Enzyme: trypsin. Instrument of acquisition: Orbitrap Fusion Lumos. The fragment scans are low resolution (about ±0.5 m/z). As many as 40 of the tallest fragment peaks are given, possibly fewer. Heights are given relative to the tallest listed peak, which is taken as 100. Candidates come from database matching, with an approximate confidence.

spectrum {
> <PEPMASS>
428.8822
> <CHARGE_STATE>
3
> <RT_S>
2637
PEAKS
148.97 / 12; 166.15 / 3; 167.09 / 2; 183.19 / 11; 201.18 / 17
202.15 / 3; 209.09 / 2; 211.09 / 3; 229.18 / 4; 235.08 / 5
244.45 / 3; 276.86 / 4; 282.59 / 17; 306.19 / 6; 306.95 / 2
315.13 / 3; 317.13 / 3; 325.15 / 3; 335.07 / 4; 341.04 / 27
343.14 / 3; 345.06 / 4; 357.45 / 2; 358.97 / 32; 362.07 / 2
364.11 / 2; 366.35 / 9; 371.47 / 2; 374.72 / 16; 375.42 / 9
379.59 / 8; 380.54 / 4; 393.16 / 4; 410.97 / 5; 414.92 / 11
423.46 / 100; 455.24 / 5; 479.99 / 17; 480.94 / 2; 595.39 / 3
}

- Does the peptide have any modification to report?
  Yes, this peptide carries phosphorylation on S9.

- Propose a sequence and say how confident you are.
  EVIPHRNPS(+79.97)R
Posterior probability: 99%

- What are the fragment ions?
  229.18 b2 +EV, 341.04 y3-H3PO4, 455.24 y4-H3PO4, 306.19 y5-H3PO4++, 374.72 y6-H3PO4++, 479.99 y8-H3PO4++, 201.18 a2, 414.92 b7-H2O++ or y6-H2O++

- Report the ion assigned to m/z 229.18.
  m/z 229.18 corresponds to b2, i.e. the first 2 residues (EV), charge 1+.